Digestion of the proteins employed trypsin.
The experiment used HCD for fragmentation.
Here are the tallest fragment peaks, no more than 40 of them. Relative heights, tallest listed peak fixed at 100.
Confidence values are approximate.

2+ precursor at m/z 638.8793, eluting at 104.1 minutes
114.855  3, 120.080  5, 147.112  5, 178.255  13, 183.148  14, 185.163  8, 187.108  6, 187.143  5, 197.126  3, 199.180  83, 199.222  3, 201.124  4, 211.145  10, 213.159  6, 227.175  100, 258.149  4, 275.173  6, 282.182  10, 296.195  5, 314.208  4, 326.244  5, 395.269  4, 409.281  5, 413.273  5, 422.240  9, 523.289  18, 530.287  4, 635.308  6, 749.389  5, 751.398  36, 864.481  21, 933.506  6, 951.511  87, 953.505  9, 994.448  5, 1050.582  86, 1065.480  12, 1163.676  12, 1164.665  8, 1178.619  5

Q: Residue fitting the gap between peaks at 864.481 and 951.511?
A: The spacing comes out at 87.030. That corresponds to serine (S), residue mass 87.032.

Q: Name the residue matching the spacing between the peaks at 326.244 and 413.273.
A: The residue mass of serine (S) is 87.032, which matches the gap of 87.029.

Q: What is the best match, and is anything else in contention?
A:
* ILVSLLDTFQK (secure)

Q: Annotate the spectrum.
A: 120.080 [imm. F], 147.112 [y1], 185.163 [int(LV-CO)], 187.108 [int(VS)], 199.180 [a2], 201.124 [int(SL)], 213.159 [int(LV)], 227.175 [b2], 258.149 [y2-NH3], 275.173 [y2], 296.195 [int(SLL-H2O)], 314.208 [int(SLL)], 326.244 [b3], 395.269 [b4-H2O], 413.273 [b4], 422.240 [y3], 523.289 [y4], 751.398 [y6], 864.481 [y7], 933.506 [y8-H2O], 951.511 [y8], 1050.582 [y9], 1163.676 [y10]

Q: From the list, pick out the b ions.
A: b2, b3 and b4.

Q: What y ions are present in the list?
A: y1, y2, y3, y4, y6, y7, y8, y9 and y10.

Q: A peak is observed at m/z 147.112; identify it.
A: Identity of m/z 147.112: y1 - the last residue (K), charge 1+.

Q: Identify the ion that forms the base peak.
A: The signal at m/z 227.175 is annotated b2: the first 2 residues (IL), charge 1+.